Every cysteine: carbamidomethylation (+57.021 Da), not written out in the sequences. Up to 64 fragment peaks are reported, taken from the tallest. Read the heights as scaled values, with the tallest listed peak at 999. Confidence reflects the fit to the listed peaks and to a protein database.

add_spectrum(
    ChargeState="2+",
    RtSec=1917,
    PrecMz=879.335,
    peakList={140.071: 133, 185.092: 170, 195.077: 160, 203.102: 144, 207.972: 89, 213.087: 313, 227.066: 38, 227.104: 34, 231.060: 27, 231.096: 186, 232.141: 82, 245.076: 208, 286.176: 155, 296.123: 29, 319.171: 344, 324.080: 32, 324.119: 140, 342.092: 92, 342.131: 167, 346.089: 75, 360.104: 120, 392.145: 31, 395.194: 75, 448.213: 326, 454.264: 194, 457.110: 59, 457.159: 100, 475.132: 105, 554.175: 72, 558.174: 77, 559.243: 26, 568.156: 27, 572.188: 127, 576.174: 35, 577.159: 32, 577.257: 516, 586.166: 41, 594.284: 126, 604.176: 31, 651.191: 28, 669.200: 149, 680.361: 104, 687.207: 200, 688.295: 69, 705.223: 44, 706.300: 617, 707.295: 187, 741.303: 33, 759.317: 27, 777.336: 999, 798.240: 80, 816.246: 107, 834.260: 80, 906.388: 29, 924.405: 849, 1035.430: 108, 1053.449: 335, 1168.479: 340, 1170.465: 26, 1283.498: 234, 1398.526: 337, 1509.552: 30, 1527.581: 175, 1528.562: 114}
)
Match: ETEDDDEFAEEESRG
Confidence: 0.99
Mods: none
Elemental formula: C69H100N18O36
Monoisotopic mass: 1756.6548 Da
Explained intensity: 76%
Order not shown by the fragments: E1-T2, R14-G15
Peak assignments:
203.102  a2
213.087  b2-H2O
227.066  internal-ED-H2O
231.060  internal-DD
231.096  b2
232.141  y2
245.076  internal-ED
319.171  y3
342.092  internal-EDD-H2O
342.131  b3-H2O
346.089  internal-DDD
360.104  internal-EDD
392.145  internal-DEF
448.213  y4
457.159  b4-H2O
475.132  internal-EDDD
559.243  y5-H2O
572.188  b5-H2O
577.257  y5
687.207  b6-H2O
688.295  y6-H2O
705.223  b6
706.300  y6
759.317  y7-H2O
777.336  y7
816.246  b7-H2O
834.260  b7
906.388  y8-H2O
924.405  y8
1035.430  y9-H2O
1053.449  y9
1168.479  y10
1283.498  y11
1398.526  y12
1509.552  y13-H2O
1527.581  y13

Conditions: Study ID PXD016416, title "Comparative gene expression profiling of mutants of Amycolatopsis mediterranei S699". The sample was prepared from Amycolatopsis mediterranei S699. Enzyme: trypsin. Analysis was carried out on Q Exactive.